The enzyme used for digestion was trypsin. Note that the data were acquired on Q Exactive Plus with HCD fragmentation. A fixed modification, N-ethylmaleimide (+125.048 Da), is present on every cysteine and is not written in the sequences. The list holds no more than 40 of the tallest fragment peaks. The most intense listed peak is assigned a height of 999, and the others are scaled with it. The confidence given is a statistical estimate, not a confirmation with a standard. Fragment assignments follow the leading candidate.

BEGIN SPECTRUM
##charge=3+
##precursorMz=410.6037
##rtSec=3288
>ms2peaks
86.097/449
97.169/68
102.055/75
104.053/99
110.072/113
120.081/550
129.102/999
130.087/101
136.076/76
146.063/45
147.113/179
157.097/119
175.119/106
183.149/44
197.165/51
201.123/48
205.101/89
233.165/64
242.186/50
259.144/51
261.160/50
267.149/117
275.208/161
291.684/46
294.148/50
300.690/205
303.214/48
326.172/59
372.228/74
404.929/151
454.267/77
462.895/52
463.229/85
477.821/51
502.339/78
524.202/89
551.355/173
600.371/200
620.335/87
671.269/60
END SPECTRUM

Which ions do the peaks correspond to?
[(86.097, "immonium L/I"), (120.081, "immonium F"), (129.102, "y1-H2O"), (130.087, "y1-NH3"), (147.113, "y1"), (233.165, "int. FI-CO"), (242.186, "int. IK"), (259.144, "b2-NH3"), (261.160, "int. FI"), (275.208, "y2"), (291.684, "y5-H2O^2"), (300.690, "y5^2"), (326.172, "int. PID"), (372.228, "b3-NH3"), (404.929, "precursor-NH3^3"), (454.267, "int. KPID"), (477.821, "y8^2"), (502.339, "b4"), (551.355, "y9^2"), (600.371, "y5")]

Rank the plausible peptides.
KFIIKPIDKK
Match confidence: 99%
Other contenders: -

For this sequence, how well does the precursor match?
The mass error is -1.2 ppm, as the calculated m/z is 410.6042.

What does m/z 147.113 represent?
The peak at m/z 147.113 is the ion y1, which here means the last residue (K), charge 1+.

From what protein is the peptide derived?
Moesin/ezrin/radixin homolog 1 (Moe, P46150), residues 255 to 264; the same sequence is also encoded elsewhere (other genes: 1).

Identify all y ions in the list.
y1, y2, y5, y8 and y9.